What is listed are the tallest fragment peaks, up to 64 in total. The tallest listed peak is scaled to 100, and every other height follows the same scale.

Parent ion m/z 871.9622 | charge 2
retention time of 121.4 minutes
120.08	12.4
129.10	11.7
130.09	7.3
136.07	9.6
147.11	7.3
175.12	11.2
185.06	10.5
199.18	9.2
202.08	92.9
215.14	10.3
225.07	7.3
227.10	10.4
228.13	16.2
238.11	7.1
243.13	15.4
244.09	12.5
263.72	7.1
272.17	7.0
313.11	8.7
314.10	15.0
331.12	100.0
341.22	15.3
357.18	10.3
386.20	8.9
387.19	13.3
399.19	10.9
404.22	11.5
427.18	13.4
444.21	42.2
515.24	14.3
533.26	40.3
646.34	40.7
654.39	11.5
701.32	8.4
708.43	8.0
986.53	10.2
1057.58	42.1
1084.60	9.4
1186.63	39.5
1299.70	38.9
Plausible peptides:
1. SNELLEALNILEQEK (99%)
Elemental formula: C75H127N19O28
Explained intensity: 82%
Bond coverage: 9 of 14
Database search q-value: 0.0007
Residues the ladder does not order: S1-N2, A7-I10, Q13-E14
Peaks accounted for:
120.08	12.4 = none
129.10	11.7 = y1-H2O
130.09	7.3 = y1-NH3
136.07	9.6 = none
147.11	7.3 = y1
175.12	11.2 = none
185.06	10.5 = b2-NH3
199.18	9.2 = none
202.08	92.9 = b2
215.14	10.3 = int(EL-CO)
225.07	7.3 = none
227.10	10.4 = none
228.13	16.2 = int(LN)
238.11	7.1 = none
243.13	15.4 = int(EL)
244.09	12.5 = int(NE)
263.72	7.1 = none
272.17	7.0 = none
313.11	8.7 = b3-H2O
314.10	15.0 = b3-NH3
331.12	100.0 = b3
341.22	15.3 = int(LNI)
357.18	10.3 = int(NEL)
386.20	8.9 = y3-H2O
387.19	13.3 = y3-NH3
399.19	10.9 = none
404.22	11.5 = y3
427.18	13.4 = b4-NH3
444.21	42.2 = b4
515.24	14.3 = y4-H2O
533.26	40.3 = y4
646.34	40.7 = y5
654.39	11.5 = none
701.32	8.4 = none
708.43	8.0 = none
986.53	10.2 = none
1057.58	42.1 = y9
1084.60	9.4 = none
1186.63	39.5 = y10
1299.70	38.9 = y11

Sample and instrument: Recorded for this sample: organism: human gut metagenome; material: feces. Proteolytic enzyme: trypsin. Analysis was carried out on Q Exactive HF.